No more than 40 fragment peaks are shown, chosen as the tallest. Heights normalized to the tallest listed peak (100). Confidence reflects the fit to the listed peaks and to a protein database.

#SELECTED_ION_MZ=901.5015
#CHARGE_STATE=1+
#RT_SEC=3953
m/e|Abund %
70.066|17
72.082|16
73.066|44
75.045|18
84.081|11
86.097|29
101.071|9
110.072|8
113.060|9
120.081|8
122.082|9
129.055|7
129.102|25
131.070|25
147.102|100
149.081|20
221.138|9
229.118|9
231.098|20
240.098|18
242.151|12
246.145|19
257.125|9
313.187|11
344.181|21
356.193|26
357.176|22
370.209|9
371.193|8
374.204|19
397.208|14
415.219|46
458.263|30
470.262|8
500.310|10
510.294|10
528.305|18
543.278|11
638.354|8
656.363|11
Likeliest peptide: TEIALQQV
Chance of being right: 0.95
Molecular formula: C39H68N10O14; Monoisotopic mass: 900.4916 Da; Matched intensity: 41%; Backbone bonds with an ion: 5 of 7; Source protein: PX domain-containing protein kinase-like protein (PXK, Q7Z7A4); Protein positions: 129-136; Species: Homo sapiens; Measured neutral mass: 900.494 Da
Assigned peaks:
b_4	415.219
Imm-L/I	86.097
y_3-18	356.193
b_3	344.181
b_2	231.098
y_3	374.204
y_2	246.145
b_5	528.305
Imm-V	72.082
b_4-18	397.208
internal ALQ	313.187
b_6	656.363
b_5-18	510.294
a_5	500.310
internal LQQ	370.209
Imm-Q	101.071
b_6-18	638.354
y_4-17	470.262

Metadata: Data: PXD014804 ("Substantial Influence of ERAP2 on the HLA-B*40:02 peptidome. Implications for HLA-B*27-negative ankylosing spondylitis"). The sample was sourced from Homo sapiens. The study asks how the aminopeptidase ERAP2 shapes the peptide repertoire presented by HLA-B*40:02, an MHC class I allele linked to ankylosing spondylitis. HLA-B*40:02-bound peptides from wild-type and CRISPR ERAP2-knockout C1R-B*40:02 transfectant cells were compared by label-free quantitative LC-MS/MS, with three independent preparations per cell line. Sample conditions: strain: HMy2.C1R transfected with HLA-B*40:02; material: B lymphoblastoid cells; extract: HLA class I-bound peptides (W6/32 immunoaffinity, acid elution). Sample preparation did not include digestion with a protease. The instrument in this experiment was Q Exactive; ions were fragmented by HCD.